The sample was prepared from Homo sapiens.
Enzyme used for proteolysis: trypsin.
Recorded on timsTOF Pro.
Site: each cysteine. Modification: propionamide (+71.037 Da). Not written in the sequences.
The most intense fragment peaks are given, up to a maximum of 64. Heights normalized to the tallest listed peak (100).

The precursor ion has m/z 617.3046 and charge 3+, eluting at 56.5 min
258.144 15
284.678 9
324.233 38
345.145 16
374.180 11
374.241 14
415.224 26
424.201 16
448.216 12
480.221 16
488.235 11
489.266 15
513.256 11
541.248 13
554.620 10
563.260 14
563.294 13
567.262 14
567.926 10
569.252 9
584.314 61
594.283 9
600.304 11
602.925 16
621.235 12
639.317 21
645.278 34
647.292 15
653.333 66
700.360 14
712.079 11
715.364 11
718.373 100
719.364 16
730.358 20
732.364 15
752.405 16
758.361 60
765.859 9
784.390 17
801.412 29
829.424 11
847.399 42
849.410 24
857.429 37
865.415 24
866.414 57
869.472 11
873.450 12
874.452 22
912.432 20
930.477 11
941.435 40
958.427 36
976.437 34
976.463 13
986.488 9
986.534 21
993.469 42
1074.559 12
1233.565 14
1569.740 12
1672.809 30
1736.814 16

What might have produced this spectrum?
LPLMECVQM[+15.9949]TQDVQK
Probability correct: 99%

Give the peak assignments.
374.241 y3+
489.266 y4+
718.373 y6+
865.415 y7+
993.469 y8+
1736.814 y14+
324.233 b3+
584.314 b5+
758.361 b6+
857.429 b7+
1233.565 b10+
258.144 y2-NH3+
600.304 y5-NH3+
700.360 y6-H2O+
801.412 y7-CH4SO+
847.399 y7-H2O+
424.201 y7-H2O++
976.437 y8-NH3+
488.235 y8-H2O++
1672.809 y14-CH4SO+
645.278 int(PLMEC)

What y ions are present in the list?
y3, y4, y6, y7, y8 and y14.